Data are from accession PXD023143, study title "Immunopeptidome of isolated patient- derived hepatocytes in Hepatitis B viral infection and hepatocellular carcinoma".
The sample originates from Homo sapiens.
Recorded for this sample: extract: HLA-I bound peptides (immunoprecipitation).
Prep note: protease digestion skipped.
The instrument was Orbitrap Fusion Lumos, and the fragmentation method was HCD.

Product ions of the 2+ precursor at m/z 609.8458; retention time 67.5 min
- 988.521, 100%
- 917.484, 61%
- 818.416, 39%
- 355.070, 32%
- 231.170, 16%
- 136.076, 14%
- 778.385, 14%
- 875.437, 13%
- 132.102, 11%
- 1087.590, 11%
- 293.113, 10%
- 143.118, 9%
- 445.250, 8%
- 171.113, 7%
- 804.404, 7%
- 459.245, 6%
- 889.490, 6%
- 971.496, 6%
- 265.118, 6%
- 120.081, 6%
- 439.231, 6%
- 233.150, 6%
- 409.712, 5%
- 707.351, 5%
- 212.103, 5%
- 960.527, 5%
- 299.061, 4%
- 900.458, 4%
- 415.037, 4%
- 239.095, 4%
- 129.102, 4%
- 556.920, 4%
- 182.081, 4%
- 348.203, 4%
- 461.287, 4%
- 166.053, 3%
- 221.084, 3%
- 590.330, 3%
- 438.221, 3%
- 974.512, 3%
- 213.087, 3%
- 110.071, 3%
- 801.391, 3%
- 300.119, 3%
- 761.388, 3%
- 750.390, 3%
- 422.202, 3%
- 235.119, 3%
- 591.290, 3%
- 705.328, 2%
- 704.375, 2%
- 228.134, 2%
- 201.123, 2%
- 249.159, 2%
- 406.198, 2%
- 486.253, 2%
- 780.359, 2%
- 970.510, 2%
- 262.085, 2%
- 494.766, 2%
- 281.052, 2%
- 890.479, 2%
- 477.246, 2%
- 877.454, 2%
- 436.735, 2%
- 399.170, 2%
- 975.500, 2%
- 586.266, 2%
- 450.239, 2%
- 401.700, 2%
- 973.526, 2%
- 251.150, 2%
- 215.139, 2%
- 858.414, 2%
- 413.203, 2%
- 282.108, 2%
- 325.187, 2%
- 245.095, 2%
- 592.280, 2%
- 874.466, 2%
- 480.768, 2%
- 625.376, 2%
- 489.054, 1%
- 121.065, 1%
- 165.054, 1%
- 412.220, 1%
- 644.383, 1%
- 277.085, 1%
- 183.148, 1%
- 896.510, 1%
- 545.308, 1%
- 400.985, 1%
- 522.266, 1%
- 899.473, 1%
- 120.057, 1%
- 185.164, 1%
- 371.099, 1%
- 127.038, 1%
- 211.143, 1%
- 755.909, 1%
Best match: LPHIENGGVAVL
Probability: 0.99
Precursor error: +0.2 ppm; Matched intensity: 58%; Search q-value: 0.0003; Taxon: Homo sapiens; Order not fixed by the main ion series: L1-P2
Ion assignments: y1 +L (132.102) | y2 +V (231.170) | b2 +LP (211.143) | b3 +H (348.203) | b4 +I (461.287) | b5 +E (590.330) | b6 +N (704.375) | b7 +G (761.388) | b8 +G (818.416) | b8²⁺ (409.712) | b9 +V (917.484) | b9²⁺ (459.245) | b10 +A (988.521) | b10²⁺ (494.766) | b11 +V (1087.590) | b8-NH3 (801.391) | b9-H2O (899.473) | b9-NH3 (900.458) | b9-H2O²⁺ (450.239) | b10-H2O (970.510) | b10-NH3 (971.496) | b10-NH3²⁺ (486.253) | a2 (183.148) | a9 (889.490) | a10 (960.527) | internal-VA-CO (143.118) | internal-VA (171.113) | internal-GVA (228.134) | internal-PH (235.119) | internal-HI (251.150) | internal-PHIE (477.246) | internal-PHIEN (591.290) | imm(H) (110.071)